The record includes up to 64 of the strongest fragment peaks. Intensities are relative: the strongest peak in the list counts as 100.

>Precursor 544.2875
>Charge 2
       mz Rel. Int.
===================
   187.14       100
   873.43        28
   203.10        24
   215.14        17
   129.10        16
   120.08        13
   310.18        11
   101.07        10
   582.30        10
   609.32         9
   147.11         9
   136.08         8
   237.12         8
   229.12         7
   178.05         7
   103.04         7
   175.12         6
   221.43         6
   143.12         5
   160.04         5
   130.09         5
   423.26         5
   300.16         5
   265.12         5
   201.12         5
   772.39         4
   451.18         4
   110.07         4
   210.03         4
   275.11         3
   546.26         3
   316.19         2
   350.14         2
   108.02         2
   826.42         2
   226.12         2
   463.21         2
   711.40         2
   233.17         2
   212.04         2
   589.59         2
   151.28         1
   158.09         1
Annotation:
147.11  y1 +K
310.18  y2 +Y
423.26  y3 +L
609.32  y5 +GE
772.39  y6 +Y
873.43  y7 +T
215.14  b2 +TL
316.19  b3 +T
129.10  y1-H2O
130.09  y1-NH3
187.14  a2
237.12  int TY-CO
265.12  int TY
300.16  int GEL
451.18  int TYGE
136.08  imm Y
Proposed peptides:
- TLTYGELYK, 99%
Formula: C51H78N10O16
Monoisotopic mass: 1086.5597 Da
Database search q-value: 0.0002
Precursor neutral mass: 1086.560 Da
Residues the ladder does not order: T1-L2, G5-E6

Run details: Cleavage enzyme: trypsin. The spectra were recorded on Orbitrap Fusion. The peak lists were processed by MaxQuant, which moves fragments of known charge to their 1+ m/z.